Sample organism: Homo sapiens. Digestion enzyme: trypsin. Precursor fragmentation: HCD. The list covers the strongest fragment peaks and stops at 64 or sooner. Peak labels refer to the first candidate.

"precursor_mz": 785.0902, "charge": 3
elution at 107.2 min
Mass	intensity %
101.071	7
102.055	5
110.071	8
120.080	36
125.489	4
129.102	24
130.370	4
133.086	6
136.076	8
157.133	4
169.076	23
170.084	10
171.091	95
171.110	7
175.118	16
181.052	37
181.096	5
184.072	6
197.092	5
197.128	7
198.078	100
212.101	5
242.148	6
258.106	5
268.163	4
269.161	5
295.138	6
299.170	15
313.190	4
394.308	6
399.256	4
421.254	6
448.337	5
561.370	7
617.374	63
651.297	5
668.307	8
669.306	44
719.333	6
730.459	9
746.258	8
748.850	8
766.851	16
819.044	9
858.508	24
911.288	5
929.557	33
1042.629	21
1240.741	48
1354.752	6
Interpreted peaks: 175.118 is y1+ +R; 421.254 is y3+ +VF; 617.374 is y5+ +PV; 730.459 is y6+ +I; 858.508 is y7+ +Q; 929.557 is y8+ +A; 1042.629 is y9+ +L; 1240.741 is y11+ +PT; 299.170 is int. IQG; 101.071 is imm. Q; 102.055 is imm. E; 120.080 is imm. F
Candidate sequences:
- (carb)-WIQGLQETNPTLAQIPVVFR	fairly high, 90%
Molecular formula: C108H169N29O30
Calculated monoisotopic mass: 2352.2590 Da
Precursor error: -4.3 ppm
Matched intensity: 35%
Bond coverage: 8 of 19
From protein: Evolutionarily conserved signaling intermediate in Toll pathway, mitochondrial (ECSIT, Q9BQ95)
Residues: 373-392
Observed mass: 2352.249 Da